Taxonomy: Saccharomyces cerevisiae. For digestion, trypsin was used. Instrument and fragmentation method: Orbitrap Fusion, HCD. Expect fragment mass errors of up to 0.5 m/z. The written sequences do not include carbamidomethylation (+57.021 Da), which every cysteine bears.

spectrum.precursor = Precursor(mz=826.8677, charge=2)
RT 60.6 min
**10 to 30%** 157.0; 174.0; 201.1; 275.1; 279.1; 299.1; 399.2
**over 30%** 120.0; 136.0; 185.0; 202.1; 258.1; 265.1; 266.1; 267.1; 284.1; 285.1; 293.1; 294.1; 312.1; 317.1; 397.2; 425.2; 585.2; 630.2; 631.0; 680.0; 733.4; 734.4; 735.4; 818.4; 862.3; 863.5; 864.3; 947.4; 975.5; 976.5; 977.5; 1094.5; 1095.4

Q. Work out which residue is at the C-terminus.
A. Lysine (K).

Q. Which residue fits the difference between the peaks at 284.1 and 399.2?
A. The observed gap, 115.1, agrees with the residue mass of aspartate (D), 115.0.

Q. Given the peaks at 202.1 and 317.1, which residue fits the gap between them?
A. The interval measures 115.0 and matches aspartate (D), residue mass 115.0.

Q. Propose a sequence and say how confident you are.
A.
1. NSDLEFNTFWDEK(+8.01) | 0.99

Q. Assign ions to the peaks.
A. imm(F) 120.0; a(2) 174.0; b(2)-NH3 185.0; b(2) 202.1; y(2) 284.1; b(3)-H2O 299.1; b(3) 317.1; y(3) 399.2; y(4) 585.2; y(7) 947.4; y(8) 1094.5; y(8) isotope 1095.4

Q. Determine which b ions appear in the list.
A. b2 and b3.

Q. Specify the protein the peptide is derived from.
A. Actin-like protein ARP9 (ARP9, Q05123), residues 276 to 288.